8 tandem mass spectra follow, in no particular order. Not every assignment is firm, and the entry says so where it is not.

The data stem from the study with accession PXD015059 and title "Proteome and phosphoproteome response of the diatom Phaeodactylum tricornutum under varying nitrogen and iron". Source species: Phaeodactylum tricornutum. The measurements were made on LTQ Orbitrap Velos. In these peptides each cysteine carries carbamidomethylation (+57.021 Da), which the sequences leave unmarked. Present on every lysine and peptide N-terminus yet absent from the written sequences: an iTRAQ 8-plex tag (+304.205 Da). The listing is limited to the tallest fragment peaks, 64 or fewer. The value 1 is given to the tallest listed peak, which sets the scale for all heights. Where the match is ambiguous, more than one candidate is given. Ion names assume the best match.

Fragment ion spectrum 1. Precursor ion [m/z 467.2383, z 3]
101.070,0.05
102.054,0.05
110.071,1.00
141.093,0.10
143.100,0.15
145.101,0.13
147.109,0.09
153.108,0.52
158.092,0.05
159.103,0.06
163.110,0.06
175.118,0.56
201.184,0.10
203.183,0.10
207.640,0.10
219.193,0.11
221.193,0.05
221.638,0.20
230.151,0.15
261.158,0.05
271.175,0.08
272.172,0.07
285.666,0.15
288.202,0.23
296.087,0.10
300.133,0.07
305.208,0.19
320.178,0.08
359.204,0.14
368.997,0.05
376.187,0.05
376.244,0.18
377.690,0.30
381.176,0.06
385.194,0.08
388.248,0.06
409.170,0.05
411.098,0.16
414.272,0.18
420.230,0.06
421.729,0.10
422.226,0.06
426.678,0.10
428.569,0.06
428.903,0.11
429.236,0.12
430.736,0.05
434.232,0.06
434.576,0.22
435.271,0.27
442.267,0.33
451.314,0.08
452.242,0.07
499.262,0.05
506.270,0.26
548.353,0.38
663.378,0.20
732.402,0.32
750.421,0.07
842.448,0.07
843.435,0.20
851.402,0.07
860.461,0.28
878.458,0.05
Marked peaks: y_1 (175.12); y_2 (288.20); y_3 (435.27); y_4 (548.35); y_5 (663.38); b_1 (442.27); b_1++ (221.64); b_2++ (285.67); b_4++ (426.68); y_1-NH3 (158.09); y_2-NH3 (271.18); y_6-H3PO4 (732.40); y_7-H3PO4 (860.46); y_7-H3PO4++ (430.74); b_3-H3PO4++ (320.18); b_4-H3PO4++ (377.69); b_5-H3PO4++ (434.23); a_1 (414.27); p-H3PO4+++ (434.58); int LF (261.16); int DLF (376.19); imm Q (101.07); imm H (110.07); whole tag (305.21)
Peptide call: HQS[Phospho]DLFLR
P(correct): 99%
Alternatives: none in contention
Calculated monoisotopic mass: 1398.6964 Da; Observed mass: 1398.693 Da; Order not shown by the fragments: none

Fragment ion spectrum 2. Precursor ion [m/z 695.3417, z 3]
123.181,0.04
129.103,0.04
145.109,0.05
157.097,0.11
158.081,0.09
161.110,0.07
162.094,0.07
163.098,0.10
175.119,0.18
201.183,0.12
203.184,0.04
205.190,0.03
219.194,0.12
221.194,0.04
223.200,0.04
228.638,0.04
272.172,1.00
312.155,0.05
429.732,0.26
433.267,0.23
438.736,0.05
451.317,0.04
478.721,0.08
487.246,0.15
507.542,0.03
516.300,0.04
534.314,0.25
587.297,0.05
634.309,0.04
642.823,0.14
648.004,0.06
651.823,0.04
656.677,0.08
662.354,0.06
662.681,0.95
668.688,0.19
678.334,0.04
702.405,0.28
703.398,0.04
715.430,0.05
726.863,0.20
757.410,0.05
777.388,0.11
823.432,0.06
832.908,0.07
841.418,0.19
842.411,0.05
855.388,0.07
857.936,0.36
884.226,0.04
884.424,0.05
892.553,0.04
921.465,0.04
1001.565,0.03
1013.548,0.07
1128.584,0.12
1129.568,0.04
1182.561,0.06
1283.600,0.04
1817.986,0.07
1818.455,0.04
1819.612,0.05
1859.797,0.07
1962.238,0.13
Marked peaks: y_1 (175.12); y_2 (272.17); y_6 (855.39); y_7++ (478.72); b_1 (433.27); b_2 (534.31); b_4 (702.41); b_7 (1013.55); b_8 (1128.58); b_12++ (823.43); y_6-H3PO4 (757.41); y_7-H3PO4++ (429.73); y_8-H3PO4++ (487.25); y_11-H3PO4++ (642.82); y_12-H3PO4++ (678.33); y_13-H3PO4++ (726.86); y_14-H3PO4++ (777.39); b_2-H2O (516.30); b_13-H3PO4++ (857.94); p-H3PO4+++ (662.68); int PVD (312.16); b_4 13C (703.40); b_8 13C (1129.57)
Peptide call: QTPAPVDDTPYRS[Phospho]PR
P(correct): 99%
Alternatives: none in contention
Calculated monoisotopic mass: 2083.0042 Da; Observed mass: 2083.003 Da; Order not shown by the fragments: P3-A4, P5-D7, P10-R12

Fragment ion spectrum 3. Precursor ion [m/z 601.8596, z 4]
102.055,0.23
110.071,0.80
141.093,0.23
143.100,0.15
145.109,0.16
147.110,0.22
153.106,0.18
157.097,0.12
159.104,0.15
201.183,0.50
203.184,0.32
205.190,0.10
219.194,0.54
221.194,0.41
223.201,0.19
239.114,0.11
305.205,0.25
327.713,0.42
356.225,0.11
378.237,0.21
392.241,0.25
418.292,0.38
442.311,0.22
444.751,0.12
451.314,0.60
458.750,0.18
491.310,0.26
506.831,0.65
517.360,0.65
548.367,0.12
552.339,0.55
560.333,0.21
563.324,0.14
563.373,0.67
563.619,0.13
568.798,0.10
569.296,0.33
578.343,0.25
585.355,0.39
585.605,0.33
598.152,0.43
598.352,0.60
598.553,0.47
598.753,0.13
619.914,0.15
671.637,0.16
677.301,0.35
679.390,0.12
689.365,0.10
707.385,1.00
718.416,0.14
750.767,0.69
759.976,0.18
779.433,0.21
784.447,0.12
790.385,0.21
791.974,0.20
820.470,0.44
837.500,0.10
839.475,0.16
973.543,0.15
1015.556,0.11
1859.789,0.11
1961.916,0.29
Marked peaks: y_1 (451.31); y_2++ (442.31); y_3++ (506.83); y_4++ (563.37); y_5++ (619.91); b_1 (392.24); b_2 (491.31); b_3 (578.34); b_4 (707.39); b_5 (820.47); b_3-H2O (560.33); a_4 (679.39); imm E (102.06)
Peptide call: SVSELMTNIIEKK
P(correct): 99%
Alternatives: none in contention
Calculated monoisotopic mass: 2403.4175 Da; Observed mass: 2403.409 Da; Order not shown by the fragments: M6-N8

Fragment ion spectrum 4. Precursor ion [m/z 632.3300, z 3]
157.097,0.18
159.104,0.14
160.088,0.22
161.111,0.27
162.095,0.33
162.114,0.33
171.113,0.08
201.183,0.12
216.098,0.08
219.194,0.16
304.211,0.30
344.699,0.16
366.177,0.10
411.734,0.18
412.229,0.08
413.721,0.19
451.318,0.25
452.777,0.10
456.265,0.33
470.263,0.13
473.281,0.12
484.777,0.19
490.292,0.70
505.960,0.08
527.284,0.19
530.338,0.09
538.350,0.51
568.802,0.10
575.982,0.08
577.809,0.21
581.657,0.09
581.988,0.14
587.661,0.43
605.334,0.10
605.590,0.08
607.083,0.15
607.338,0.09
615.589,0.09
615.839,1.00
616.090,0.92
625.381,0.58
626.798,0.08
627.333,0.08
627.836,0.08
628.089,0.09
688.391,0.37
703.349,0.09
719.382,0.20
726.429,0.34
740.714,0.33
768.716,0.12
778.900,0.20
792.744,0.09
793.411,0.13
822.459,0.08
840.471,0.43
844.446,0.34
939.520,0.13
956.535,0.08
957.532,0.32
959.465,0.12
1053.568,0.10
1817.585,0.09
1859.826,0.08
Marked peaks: y_1 (451.32); y_2 (538.35); y_3 (625.38); y_4 (726.43); y_5 (840.47); y_10++ (703.35); b_2 (490.29); b_4 (688.39); y_5-H2O (822.46); y_5-H2O++ (411.73); y_5-NH3++ (412.23); b_6-H3PO4 (844.45); b_7-H3PO4 (957.53)
Peptide call: GQPTSS[Phospho]INTSSK
P(correct): 55%
Alternatives: GQPTS[Phospho]SINTSSK, 40%
The peaks do not settle the modification site.
Observed mass: 1893.968 Da

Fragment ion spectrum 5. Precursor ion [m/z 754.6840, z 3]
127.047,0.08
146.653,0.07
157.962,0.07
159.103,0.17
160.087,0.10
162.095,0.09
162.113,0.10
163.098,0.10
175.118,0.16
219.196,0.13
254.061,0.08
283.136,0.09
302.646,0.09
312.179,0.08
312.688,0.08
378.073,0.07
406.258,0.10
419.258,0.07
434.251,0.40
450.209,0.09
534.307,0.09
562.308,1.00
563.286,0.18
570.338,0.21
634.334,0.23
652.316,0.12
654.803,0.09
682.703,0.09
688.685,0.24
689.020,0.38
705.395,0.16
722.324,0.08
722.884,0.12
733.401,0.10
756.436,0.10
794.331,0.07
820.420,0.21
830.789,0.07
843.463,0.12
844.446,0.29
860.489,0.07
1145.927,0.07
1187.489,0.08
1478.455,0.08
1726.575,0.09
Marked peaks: y_1 (175.12); y_3 (450.21); y_4 (563.29); y_5 (634.33); y_6 (733.40); y_7 (820.42); b_1 (434.25); b_2 (562.31); b_5 (844.45); y_5-CH4SO (570.34); y_7-CH4SO (756.44); a_1 (406.26); a_2 (534.31); int QPG (283.14)
Peptide call: EQPGQQESSS[Phospho]SVALQM[Oxidation]R
P(correct): 40%
Alternatives: EQPGQQESS[Phospho]SSVALQM[Oxidation]R, 30%; EQPGQQES[Phospho]SSSVALQM[Oxidation]R, 30%
The peaks do not settle the modification site.
Observed mass: 2261.030 Da

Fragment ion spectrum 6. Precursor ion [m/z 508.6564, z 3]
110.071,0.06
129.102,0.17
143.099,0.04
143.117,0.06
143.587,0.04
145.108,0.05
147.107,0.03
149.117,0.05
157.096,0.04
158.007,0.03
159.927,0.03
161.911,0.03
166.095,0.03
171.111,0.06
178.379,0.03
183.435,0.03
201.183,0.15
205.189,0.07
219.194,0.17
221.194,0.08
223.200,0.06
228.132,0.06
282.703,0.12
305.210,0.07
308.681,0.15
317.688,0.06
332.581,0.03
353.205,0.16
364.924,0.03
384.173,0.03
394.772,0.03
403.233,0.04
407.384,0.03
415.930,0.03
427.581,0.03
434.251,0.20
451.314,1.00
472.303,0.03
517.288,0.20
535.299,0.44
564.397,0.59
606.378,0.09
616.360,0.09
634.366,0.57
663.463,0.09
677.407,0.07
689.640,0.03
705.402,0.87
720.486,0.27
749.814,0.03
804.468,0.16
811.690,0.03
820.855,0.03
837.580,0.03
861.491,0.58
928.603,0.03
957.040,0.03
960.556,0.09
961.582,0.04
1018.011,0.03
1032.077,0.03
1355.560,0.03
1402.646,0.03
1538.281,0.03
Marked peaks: none made
Peptide call: no peptide assigned
Observed mass: 1522.947 Da

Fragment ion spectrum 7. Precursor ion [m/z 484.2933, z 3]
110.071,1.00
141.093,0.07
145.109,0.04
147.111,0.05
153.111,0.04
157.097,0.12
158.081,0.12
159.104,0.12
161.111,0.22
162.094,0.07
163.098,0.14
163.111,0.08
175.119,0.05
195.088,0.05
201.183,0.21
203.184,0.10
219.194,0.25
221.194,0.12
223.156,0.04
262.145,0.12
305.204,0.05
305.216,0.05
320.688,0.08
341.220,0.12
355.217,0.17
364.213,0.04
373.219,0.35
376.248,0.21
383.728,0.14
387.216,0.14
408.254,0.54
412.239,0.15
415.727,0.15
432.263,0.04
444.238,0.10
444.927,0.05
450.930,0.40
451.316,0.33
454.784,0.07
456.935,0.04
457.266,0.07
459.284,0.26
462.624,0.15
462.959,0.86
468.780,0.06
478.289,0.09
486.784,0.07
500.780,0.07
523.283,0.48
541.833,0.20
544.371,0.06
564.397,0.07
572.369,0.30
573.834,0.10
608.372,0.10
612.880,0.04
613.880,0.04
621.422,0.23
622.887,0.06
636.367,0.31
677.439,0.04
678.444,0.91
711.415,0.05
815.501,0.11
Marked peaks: y_1 (451.32); y_2 (564.40); y_3 (621.42); y_4 (678.44); y_5 (815.50); y_5++ (408.25); b_1 (376.25); b_2 (523.28); b_3 (636.37); b_4++ (387.22); b_5++ (415.73); b_6++ (444.24); b_7++ (500.78); b_2-CH4SO (459.28); b_3-CH4SO (572.37); a_3 (608.37); p-CH4SO+++ (462.96); p-H2O+++ (478.29); int HG (195.09); imm H (110.07); whole tag (305.22)
Peptide call: AM[Oxidation]IHGGLK
P(correct): 99%
Alternatives: none in contention
Calculated monoisotopic mass: 1449.8587 Da; Observed mass: 1449.858 Da; Order not shown by the fragments: none

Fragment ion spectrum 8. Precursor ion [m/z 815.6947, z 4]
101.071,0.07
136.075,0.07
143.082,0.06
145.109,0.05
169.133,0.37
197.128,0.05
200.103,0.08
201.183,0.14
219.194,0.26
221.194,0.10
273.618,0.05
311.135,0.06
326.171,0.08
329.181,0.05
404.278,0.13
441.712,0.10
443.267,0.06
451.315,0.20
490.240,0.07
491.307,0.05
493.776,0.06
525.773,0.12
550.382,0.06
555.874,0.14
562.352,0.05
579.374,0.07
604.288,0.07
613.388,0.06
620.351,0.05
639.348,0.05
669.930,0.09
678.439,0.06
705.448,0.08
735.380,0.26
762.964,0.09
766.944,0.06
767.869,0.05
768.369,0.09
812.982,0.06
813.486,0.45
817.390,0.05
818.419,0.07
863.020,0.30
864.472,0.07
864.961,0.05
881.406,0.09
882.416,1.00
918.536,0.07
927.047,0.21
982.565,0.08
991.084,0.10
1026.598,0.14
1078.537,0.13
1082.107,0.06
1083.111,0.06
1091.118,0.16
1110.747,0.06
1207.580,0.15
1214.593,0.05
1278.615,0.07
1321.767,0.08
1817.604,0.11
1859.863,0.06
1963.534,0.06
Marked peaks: y_1 (451.32); y_2 (579.37); y_3 (678.44); y_4 (1110.75); y_4++ (555.87); y_5++ (613.39); y_6++ (669.93); y_7++ (705.45); y_8++ (762.96); y_9++ (813.49); y_10++ (863.02); y_11++ (927.05); y_12++ (991.08); y_13++ (1026.60); y_14++ (1091.12); b_1 (404.28); b_2 (491.31); b_3 (620.35); b_4 (735.38); b_5 (882.42); b_7 (1078.54); b_8 (1207.58); b_9 (1278.62); y_2-NH3 (562.35); y_11-NH3++ (918.54); y_12-NH3++ (982.57); y_14-H2O++ (1082.11); b_5-CH4SO (818.42); int PV-CO (169.13); int PV (197.13); int AQ (200.10); int PVE (326.17); int QVT (329.18); imm Q (101.07)
Peptide call: VSEDM[Oxidation]PVEAQQVTDALDKVQK at M+1
P(correct): 99%
Alternatives: none in contention
Calculated monoisotopic mass: 3257.7581 Da; Observed mass: 3258.750 Da (M+1 peak); Order not shown by the fragments: P6-V7